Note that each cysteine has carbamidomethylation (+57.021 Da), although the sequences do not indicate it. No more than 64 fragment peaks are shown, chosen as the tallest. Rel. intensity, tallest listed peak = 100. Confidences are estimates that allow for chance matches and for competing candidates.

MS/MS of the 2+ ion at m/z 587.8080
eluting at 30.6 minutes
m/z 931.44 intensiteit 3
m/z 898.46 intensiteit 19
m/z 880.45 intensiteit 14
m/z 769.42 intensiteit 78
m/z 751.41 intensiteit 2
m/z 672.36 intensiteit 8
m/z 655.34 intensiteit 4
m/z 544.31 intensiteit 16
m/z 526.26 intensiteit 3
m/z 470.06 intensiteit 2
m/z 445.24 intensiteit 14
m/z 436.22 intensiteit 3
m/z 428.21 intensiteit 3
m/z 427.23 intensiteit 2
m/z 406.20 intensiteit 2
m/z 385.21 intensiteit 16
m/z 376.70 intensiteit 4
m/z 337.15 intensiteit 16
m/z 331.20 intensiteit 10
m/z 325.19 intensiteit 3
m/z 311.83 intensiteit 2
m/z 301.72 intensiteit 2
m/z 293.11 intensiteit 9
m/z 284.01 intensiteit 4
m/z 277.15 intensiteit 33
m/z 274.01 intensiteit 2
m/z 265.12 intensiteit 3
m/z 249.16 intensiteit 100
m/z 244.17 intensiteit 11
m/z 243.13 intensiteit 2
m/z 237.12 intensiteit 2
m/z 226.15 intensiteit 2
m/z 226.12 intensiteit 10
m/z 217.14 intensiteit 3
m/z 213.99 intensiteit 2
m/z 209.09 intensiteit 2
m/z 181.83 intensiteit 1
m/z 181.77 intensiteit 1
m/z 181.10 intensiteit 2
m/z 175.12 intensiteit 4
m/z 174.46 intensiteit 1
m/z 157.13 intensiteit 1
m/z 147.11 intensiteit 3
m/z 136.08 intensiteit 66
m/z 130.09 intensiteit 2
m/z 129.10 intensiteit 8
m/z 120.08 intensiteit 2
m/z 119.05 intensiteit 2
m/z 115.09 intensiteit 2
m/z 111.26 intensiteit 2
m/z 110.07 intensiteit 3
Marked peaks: y1 +K (147.11), y2 +P (244.17), y3 +S (331.20), y4 +N (445.24), y5 +V (544.31), y6 +Q (672.36), y7 +P (769.42), y7^2 (385.21), y8 +E (898.46), b2 +LY (277.15), b3 +E (406.20), y1-H2O (129.10), y1-NH3 (130.09), y2-H2O (226.15), y4-H2O (427.23), y4-NH3 (428.21), y6-NH3 (655.34), y7-H2O (751.41), y7-NH3^2 (376.70), y8-H2O (880.45), a2 (249.16), internal PQ (226.12), internal YE-CO (265.12), internal YE (293.11), internal PQV (325.19), internal PQVNS (526.26), immonium Y (136.08)
Top hit: LYEPQVNSPK [0.99]
Bond coverage: 8 of 9 | Organism: Homo sapiens | Order not fixed by the main ion series: L1-Y2

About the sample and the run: organism=Homo sapiens. MS/MS fragmentation: HCD.